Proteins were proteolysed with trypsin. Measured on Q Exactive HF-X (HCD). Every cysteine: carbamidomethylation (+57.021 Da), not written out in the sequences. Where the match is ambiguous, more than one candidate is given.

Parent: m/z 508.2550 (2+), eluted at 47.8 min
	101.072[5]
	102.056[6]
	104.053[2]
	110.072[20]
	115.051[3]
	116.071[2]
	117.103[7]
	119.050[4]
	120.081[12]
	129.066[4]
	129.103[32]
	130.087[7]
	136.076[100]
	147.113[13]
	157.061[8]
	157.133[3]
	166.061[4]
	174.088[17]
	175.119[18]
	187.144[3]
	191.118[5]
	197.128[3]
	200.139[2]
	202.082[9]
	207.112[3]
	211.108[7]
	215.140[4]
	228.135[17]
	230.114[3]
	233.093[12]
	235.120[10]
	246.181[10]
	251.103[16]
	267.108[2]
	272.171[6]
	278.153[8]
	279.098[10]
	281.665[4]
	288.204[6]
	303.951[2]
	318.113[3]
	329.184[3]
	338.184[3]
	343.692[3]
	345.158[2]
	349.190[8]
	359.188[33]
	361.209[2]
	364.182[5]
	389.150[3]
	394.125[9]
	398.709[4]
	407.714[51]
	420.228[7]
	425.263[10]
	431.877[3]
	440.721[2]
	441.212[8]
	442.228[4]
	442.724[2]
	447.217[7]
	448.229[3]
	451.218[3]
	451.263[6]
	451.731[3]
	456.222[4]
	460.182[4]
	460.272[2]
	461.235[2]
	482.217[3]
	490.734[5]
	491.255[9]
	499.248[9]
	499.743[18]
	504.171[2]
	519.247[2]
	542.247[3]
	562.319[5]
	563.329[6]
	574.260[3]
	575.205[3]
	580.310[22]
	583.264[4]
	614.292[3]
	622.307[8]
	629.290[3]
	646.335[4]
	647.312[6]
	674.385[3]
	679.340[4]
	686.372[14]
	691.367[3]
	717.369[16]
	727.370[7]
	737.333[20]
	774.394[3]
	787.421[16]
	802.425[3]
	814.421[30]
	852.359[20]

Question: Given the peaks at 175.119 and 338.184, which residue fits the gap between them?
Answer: Measured gap 163.065 versus residue mass 163.063: a match to tyrosine (Y).

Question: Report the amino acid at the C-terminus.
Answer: Arginine, symbol R.

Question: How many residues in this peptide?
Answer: A total of 8 residues.

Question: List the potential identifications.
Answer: NSPHELYR
Match confidence: 99%

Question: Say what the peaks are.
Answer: Imm-E at 102.056 | Imm-H at 110.072 | Imm-Y at 136.076 | a2 at 174.088 | y1 at 175.119 | b2 at 202.082 | internal PH at 235.120 | internal HE at 267.108 | y2 at 338.184 | y5^2 at 359.188 | y6-18^2 at 398.709 | y6^2 at 407.714 | y7-18^2 at 442.228 | y3 at 451.263 | precursor-18^2 at 499.248 | precursor-17^2 at 499.743 | y4 at 580.310 | y5 at 717.369 | y6 at 814.421

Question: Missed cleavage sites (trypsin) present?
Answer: Missed cleavages: none.

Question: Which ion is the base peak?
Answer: m/z 136.076 is Imm-Y: the immonium ion of tyrosine.

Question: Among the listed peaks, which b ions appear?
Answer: b2.

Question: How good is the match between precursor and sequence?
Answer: m/z calculated: 508.2514. Resulting error: +7.0 ppm.